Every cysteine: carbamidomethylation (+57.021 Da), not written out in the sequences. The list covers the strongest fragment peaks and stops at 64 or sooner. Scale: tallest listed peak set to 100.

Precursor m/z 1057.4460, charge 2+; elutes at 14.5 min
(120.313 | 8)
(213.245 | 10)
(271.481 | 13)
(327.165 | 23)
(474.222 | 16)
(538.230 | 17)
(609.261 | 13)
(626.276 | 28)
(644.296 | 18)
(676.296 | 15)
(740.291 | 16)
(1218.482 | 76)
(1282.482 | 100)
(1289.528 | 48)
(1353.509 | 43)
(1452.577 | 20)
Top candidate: STVGSTEVAPNSEDSDSM[Oxidation]ER (90%)
Monoisotopic mass: 2112.8753 Da
Precursor mass error: +1.0 ppm
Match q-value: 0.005
Observed mass: 2112.877 Da
Marked peaks:
y11	1282.482
y11-CH4SO	1218.482
y12-CH4SO	1289.528
y12	1353.509
b4-H2O	327.165
y13	1452.577
b7-H2O	644.296
y4	538.230
y6	740.291

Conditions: Organism: Xenopus laevis. Digested with trypsin. Data were collected on Orbitrap Fusion Lumos.